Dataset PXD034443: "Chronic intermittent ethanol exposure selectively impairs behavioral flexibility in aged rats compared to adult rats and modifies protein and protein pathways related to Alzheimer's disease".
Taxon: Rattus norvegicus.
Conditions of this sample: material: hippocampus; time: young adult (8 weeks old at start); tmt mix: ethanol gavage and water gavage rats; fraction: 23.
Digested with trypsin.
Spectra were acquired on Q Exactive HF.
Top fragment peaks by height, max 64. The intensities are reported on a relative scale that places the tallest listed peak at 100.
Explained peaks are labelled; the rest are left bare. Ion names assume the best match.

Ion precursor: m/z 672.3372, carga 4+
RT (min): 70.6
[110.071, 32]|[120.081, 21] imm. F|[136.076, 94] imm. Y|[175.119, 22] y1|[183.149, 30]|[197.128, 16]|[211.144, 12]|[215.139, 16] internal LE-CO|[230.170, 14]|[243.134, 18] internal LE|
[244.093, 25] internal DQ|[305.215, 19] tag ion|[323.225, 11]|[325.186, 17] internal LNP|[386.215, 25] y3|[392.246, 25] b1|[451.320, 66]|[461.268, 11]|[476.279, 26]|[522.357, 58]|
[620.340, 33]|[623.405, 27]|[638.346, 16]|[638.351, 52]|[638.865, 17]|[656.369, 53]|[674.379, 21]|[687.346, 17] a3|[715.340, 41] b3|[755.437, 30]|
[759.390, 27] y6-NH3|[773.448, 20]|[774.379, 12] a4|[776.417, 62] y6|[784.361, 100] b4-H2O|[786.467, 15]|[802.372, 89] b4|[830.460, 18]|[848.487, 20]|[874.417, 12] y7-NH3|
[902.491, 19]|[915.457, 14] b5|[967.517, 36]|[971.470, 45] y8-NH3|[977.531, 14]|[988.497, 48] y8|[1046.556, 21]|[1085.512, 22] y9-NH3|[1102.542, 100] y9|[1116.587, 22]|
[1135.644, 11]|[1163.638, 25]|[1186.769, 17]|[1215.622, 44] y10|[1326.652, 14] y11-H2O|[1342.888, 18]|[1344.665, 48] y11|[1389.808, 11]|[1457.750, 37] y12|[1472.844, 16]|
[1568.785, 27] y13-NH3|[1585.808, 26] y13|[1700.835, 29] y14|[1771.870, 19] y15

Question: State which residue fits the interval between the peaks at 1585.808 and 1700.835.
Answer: Taking the difference yields 115.027, in agreement with aspartate (D), residue mass 115.027.

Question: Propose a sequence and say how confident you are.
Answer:
1. (+304.21)-SC(+57.02)YSLADQLELNPDFSRPNR | high

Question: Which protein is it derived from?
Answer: Glycogen debranching enzyme (Agl, A6HVA9), residues 171 to 190.

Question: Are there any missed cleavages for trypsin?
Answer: Missed cleavages: none.

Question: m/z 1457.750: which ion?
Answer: The m/z 1457.750 peak is y12, meaning the last 12 residues (LELNPDFSRPNR), charge 1+.